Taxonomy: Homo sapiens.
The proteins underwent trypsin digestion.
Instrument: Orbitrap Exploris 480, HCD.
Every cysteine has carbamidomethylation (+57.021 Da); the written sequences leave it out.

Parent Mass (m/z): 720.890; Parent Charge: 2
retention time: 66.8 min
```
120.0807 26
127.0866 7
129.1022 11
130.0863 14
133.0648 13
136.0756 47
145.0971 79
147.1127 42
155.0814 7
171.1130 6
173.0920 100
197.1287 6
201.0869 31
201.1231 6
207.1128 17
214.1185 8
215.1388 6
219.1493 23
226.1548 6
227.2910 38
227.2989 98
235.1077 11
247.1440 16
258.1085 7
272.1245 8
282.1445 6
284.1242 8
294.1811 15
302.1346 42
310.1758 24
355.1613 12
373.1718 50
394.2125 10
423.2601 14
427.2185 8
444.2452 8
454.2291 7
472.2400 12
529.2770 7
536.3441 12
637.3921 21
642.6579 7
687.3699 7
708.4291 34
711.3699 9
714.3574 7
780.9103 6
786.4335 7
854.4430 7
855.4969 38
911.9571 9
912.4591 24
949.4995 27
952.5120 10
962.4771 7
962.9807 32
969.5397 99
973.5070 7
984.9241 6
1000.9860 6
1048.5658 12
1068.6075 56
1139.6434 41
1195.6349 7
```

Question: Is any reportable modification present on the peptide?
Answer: No modifications to list.

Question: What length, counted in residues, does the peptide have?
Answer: 13 residues long.

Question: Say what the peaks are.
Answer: imm F 120.0807, y1-H2O 129.1022, y1-NH3 130.0863, imm Y 136.0756, a2 145.0971, y1 147.1127, b2-H2O 155.0814, int(AV) 171.1130, b2 173.0920, int(TL-H2O) 197.1287, int(AE) 201.0869, int(VN) 214.1185, int(TL) 215.1388, int(AEA) 272.1245, b3-H2O 284.1242, b3 302.1346, y2 310.1758, b4-H2O 355.1613, b4 373.1718, y3 423.2601, a5 444.2452, b5-H2O 454.2291, b5 472.2400, y4 536.3441, y5 637.3921, y6 708.4291, y7 855.4969, y8-NH3 952.5120, y8 969.5397, y9 1068.6075, y10 1139.6434

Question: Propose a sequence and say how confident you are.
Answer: TAEAVNFATLLYK
Confidence: 0.99
Other candidates: none close

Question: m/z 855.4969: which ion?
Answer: m/z 855.4969 is identified as y7, representing the last 7 residues (FATLLYK), charge 1+.

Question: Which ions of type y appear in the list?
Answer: y1, y2, y3, y4, y5, y6, y7, y8, y9 and y10.

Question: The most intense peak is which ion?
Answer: That peak, m/z 173.0920, is b2: the first 2 residues (TA), charge 1+.